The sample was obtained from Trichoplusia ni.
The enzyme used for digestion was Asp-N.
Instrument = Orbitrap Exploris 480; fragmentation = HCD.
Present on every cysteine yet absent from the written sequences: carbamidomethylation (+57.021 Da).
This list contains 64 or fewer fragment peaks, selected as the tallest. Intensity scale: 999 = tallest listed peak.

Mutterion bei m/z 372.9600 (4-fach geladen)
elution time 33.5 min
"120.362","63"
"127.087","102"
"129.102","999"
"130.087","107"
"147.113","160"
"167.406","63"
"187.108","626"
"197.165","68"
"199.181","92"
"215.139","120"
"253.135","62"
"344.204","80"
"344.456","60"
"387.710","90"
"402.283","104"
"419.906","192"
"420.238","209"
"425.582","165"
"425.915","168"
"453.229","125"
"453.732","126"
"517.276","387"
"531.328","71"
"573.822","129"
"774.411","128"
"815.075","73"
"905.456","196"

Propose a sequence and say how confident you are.
1. DVKIKMENERVK, 99%

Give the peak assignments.
y_1-H2O+ (129.102), y_1-NH3+ (130.087), y_1+ (147.113), a_2+ (187.108), y_11++++ (344.204), y_11++++ iso1 (344.456), y_6++ (387.710), y_3+ (402.283), y_10+++ (425.582), y_10+++ iso1 (425.915), y_7++ (453.229), y_7++ iso1 (453.732), y_8++ (517.276), y_4+ (531.328), y_9++ (573.822), y_6+ (774.411), y_7+ (905.456)